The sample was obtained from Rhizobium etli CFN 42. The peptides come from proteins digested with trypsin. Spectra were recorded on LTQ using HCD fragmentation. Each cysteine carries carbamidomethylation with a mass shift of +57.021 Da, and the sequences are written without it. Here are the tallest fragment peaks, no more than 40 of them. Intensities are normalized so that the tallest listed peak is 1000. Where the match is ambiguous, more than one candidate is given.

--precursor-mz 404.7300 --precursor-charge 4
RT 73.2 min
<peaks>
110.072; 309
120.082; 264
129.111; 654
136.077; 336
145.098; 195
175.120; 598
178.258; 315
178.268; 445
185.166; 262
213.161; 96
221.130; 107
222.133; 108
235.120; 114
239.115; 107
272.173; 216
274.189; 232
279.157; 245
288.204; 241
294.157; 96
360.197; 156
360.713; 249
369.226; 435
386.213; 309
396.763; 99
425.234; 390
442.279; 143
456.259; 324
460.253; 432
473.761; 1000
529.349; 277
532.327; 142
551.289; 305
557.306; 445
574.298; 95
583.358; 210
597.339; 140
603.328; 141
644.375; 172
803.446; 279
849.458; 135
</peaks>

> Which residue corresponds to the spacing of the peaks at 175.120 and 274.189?
Gap 99.069: valine (V), residue mass 99.068.

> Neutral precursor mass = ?
It comes to 1614.891 Da, via (m/z − 1.00728) × 4.

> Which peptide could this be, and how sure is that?
VRDLVHEPLPGEVR (99%)

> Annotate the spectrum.
175.120 y1; 274.189 y2; 460.253 y4; 557.306 y5; 279.157 y5^2; 583.358 b5; 360.713 b6^2; 849.458 b7; 425.234 b7^2; 473.761 b8^2; 185.166 int LV-28; 213.161 int LV; 110.072 H immonium

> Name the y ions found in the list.
y1, y2, y4 and y5.

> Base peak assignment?
The peak at m/z 473.761 is b8^2: the first 8 residues (VRDLVHEP), charge 2+.